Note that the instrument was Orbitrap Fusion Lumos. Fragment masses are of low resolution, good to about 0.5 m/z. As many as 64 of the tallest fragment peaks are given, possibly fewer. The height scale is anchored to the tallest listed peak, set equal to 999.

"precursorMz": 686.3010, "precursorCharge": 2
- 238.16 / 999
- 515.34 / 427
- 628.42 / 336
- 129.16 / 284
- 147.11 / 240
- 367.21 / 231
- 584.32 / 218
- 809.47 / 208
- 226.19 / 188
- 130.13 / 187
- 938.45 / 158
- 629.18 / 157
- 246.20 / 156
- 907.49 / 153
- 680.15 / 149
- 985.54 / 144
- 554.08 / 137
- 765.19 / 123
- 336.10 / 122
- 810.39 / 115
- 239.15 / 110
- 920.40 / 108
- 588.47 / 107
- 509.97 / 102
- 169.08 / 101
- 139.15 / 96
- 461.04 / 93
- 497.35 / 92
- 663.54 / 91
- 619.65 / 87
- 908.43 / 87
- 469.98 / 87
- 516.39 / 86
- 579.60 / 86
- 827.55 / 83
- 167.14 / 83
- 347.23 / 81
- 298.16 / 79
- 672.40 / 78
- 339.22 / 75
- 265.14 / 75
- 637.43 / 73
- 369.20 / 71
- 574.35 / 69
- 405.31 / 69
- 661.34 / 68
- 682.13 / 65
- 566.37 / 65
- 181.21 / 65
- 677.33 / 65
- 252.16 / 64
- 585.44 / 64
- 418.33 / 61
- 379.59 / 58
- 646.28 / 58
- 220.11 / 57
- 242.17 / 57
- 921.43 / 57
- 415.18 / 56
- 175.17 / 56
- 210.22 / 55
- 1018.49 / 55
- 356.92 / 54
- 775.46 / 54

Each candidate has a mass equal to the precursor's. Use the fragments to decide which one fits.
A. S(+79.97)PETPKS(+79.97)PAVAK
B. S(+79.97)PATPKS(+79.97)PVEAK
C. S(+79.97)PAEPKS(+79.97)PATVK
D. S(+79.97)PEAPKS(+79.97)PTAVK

Option: C; peptide: S(+79.97)PAEPKS(+79.97)PATVK.

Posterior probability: 0.99
Fragment ions: y1-H2O 129.16 | y1 147.11 | b2-H3PO4 167.14 | b3-H3PO4 238.16 | y2 246.20 | b2 265.14 | b3 336.10 | y3 347.23 | y7-H3PO4^2 356.92 | b4-H3PO4 367.21 | y8-H3PO4^2 405.31 | y4 418.33 | y9-H3PO4^2 469.98 | y5-H2O 497.35 | y5 515.34 | y5 M+1 516.39 | y6-H3PO4 584.32 | y6-H3PO4 M+1 585.44 | b6-H2O 672.40 | prec-H2O^2 677.33 | y8-H3PO4 809.47 | y7 810.39 | y8 907.49 | y8 M+1 908.43 | y9-H3PO4 938.45 | y9-H2O 1018.49